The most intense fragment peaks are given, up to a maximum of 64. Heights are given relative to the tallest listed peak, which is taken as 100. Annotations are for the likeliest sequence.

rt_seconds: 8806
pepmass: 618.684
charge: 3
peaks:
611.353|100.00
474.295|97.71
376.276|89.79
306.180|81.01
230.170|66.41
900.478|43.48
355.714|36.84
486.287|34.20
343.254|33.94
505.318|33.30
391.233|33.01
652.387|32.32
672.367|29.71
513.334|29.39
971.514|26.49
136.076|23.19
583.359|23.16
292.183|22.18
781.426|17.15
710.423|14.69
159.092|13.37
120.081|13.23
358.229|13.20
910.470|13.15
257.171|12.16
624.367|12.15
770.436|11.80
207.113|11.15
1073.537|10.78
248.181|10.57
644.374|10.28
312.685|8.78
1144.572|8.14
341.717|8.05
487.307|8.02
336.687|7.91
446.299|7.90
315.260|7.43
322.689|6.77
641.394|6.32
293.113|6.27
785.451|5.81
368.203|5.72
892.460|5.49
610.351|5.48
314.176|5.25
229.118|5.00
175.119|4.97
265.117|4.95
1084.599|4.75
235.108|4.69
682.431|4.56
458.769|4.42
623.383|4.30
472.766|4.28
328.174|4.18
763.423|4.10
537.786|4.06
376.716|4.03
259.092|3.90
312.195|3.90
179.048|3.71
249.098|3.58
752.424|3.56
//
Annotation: y1 = 376.276, y2 = 513.334, y2++ = 257.171, y3 = 641.394, y4 = 770.436, b1 = 358.229, b2 = 486.287, b3 = 672.367, b4 = 785.451, b5 = 900.478, b6 = 971.514, b7 = 1084.599, y3-H2O = 623.383, y3-NH3 = 624.367, y3-NH3++ = 312.685, y4-H2O = 752.424, y4-H2O++ = 376.716, a3 = 644.374, imm(W) = 159.092, cleaved tag = 230.170
Possible peptides:
1. [TMT6plex]-QQWIDAIEQHK[TMT6plex] (strong, 90%)
PTMs: a TMT 6/10/11-plex tag on the N-terminus and a TMT 6/10/11-plex tag on K11 | Intensity explained: 36% | Bond coverage: 10 of 10 | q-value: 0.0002 | Order not fixed by the main ion series: none
Another precursor seems to contribute: [TMT6plex]-LMHVAYEEFEK[TMT6plex], charge 3, m/z 618.66; its peaks: b2 = 474.295, y2 = 505.318, b3 = 611.353, y3 = 652.387, b4 = 710.423, y4 = 781.426, y5 = 910.470, y6 = 1073.537, y7 = 1144.572

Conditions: Sample source (organism): Homo sapiens. Sample conditions: material: lung tissue; clinical group: never-smoker lung adenocarcinoma without EGFR or ALK alteration; extract: tryptic peptides, high-pH reversed-phase fraction, global proteome; fraction: 21. Enzymatic digestion was performed using trypsin. Peptides were fragmented with HCD and the spectra were recorded on Q Exactive.